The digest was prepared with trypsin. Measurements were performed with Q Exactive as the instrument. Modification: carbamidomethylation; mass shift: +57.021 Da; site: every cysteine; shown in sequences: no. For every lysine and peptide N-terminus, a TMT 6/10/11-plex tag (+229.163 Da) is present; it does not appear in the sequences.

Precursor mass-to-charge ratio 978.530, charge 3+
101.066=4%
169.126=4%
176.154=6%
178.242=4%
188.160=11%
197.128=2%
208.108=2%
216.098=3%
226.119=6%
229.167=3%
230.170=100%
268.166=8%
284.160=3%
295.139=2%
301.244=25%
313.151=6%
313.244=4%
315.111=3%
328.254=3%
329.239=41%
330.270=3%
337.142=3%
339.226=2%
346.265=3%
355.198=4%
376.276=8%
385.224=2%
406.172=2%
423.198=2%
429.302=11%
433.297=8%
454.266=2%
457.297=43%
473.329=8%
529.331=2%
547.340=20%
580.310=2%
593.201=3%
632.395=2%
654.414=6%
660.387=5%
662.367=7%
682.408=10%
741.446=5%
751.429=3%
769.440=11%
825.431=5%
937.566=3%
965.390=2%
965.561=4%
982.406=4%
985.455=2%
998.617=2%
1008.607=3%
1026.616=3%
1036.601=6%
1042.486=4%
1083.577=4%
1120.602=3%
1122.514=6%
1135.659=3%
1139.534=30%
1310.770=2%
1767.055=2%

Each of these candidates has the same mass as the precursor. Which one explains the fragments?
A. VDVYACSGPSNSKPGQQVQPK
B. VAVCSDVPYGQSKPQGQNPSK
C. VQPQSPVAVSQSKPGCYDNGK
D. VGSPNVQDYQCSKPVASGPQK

C
Series b and y, matched ions: 3 for A, 2 for B, 15 for C and 2 for D.

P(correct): 99%
What each peak is: {"intact tag": 230.170, "b2": 457.297, "b1": 329.239, "y8": 1139.534, "a1": 301.244, "y3": 547.340, "a2": 429.302, "b5": 769.440, "b4": 682.408, "y1": 376.276, "int PVA": 268.166, "y2": 433.297, "y4": 662.367, "y8-NH3": 1122.514, "b8": 1036.601, "int PQS": 313.151, "a4": 654.414, "int QP": 226.119, "int SQSK": 660.387, "y5": 825.431, "a5": 741.446, "b7": 965.561, "y7": 1042.486, "int SPVA": 355.198, "b5-H2O": 751.429, "int QS": 216.098, "a7": 937.566, "int PGCYD": 593.201, "int PGC": 315.111, "int SPV": 284.160, "b9": 1135.659, "a8": 1008.607, "int PQS-H2O": 295.139, "int PV": 197.128, "int PQSPVA": 580.310, "y6": 985.455, "y3-H2O": 529.331, "int PVAVS": 454.266}